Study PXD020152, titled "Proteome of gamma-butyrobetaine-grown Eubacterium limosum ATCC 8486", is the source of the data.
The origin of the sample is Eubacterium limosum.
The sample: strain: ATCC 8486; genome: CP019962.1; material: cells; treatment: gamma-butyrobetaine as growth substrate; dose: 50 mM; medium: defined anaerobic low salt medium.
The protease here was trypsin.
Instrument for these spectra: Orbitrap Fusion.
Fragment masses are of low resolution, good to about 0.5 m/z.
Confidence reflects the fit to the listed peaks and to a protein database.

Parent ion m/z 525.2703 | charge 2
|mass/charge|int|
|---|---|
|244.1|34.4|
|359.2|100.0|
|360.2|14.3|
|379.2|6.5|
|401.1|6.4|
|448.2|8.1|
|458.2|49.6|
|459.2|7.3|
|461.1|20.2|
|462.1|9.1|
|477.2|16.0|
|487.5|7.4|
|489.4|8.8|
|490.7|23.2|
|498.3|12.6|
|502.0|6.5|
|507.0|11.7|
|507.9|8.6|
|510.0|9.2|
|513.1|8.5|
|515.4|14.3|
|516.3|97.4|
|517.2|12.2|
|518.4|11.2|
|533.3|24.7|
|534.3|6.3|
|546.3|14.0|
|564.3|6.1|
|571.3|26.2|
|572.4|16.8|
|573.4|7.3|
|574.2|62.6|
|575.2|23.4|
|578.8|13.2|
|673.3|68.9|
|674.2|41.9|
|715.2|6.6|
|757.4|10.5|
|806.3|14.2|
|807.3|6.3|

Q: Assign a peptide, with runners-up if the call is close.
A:
- EYWIVDPK, near certain

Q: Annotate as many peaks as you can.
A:
mz,ion
244.1,y2
359.2,y3
458.2,y4
571.3,y5
757.4,y6
379.2,y6++
806.3,b6
461.1,b3-H2O
574.2,b4-H2O
673.3,b5-H2O
564.3,a4
516.3,p-H2O++
360.2,y3 isotope
459.2,y4 isotope
575.2,b4-H2O isotope
807.3,b6 isotope

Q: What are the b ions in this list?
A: b6.

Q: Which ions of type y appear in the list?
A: y2, y3, y4, y5 and y6.

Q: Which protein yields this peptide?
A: Uma2 family endonuclease (B2M23_05945, A0AAC9W1X5), residues 134 to 141; it is shared, with other genes numbering 1.

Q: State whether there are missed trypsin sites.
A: No missed sites.